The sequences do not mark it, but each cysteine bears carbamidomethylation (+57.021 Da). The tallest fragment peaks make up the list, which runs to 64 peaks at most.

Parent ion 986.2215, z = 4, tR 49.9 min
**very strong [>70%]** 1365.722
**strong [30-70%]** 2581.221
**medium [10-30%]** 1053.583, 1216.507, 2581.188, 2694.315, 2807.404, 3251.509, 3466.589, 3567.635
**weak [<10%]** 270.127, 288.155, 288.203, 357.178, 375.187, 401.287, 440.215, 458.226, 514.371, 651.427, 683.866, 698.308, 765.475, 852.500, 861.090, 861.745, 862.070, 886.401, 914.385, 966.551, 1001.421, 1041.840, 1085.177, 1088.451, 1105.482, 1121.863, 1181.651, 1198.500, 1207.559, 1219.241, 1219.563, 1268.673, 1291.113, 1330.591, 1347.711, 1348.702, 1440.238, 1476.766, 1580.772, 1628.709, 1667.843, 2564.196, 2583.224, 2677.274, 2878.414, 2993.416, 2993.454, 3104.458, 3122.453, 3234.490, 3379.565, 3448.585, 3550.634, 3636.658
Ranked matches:
- SSLSTSQEEDALLPARDEESESSQPSQSNSNHLLLR (confidence 0.99)
Mods: none | Molecular formula: C160H261N49O67 | Share of listed intensity explained: 76% | Bond coverage: 23 of 35 | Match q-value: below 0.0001 | Protein match: Uncharacterized protein (SMACR_01546, A0A8S9A0V1) | Residues: 77-112 | Taxon: Sordaria macrospora | Precursor neutral mass: 3940.857 Da
Peaks accounted for: y2 +LR = 288.203, y3 +L = 401.287, y4 +L = 514.371, y5 +H = 651.427, y6 +N = 765.475, y7 +S = 852.500, y8 +N = 966.551, y9 +S = 1053.583, y10 +Q = 1181.651, y11 +S = 1268.673, y12 +P = 1365.722, y15 +SSQ = 1667.843, y23 = 2581.221, y23^2 = 1291.113, y23^3 = 861.090, y24 +L = 2694.315, y25 +L = 2807.404, y26 +A = 2878.414, y27 +D = 2993.454, y28 +E = 3122.453, y29 +E = 3251.509, y30 +Q = 3379.565, y31 +S = 3466.589, y32 +T = 3567.635, b3 +SSL = 288.155, b4 +S = 375.187, y12-H2O = 1347.711, y12-NH3 = 1348.702, y13-NH3 = 1476.766, y23-NH3 = 2564.196, y24-NH3 = 2677.274, y28-H2O = 3104.458, y29-NH3 = 3234.490, y31-H2O = 3448.585, y32-NH3 = 3550.634, b4-H2O = 357.178, b5-H2O = 458.226, b34-H2O = 3636.658, internal-PARDEE = 698.308

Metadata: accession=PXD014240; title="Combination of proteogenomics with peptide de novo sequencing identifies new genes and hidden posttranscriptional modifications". The material is from Sordaria macrospora. The protease here was trypsin.